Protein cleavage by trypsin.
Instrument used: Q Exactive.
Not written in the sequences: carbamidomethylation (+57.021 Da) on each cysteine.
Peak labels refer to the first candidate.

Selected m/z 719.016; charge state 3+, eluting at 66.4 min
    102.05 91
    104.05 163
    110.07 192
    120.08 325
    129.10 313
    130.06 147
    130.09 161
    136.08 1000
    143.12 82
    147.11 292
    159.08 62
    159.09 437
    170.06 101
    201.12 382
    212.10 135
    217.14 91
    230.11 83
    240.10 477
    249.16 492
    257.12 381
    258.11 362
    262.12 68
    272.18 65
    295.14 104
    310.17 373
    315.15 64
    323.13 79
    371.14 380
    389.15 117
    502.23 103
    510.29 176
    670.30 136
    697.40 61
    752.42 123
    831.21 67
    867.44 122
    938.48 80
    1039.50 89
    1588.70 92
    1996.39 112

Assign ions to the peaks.
102.05 is a1, 104.05 is M immonium, 129.10 is y1-H2O, 130.09 is y1-NH3, 136.08 is Y immonium, 147.11 is y1, 159.09 is W immonium, 201.12 is internal-LS, 230.11 is a2, 240.10 is b2-H2O, 257.12 is internal-QQ, 258.11 is b2, 310.17 is y2, 315.15 is internal-WQ, 371.14 is b3-H2O, 389.15 is b3, 502.23 is b4, 510.29 is y4, 670.30 is b5-H2O, 752.42 is y6, 867.44 is y7, 938.48 is y8

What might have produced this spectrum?
EQMIWQQTATADELSIYK
Estimated confidence: near certain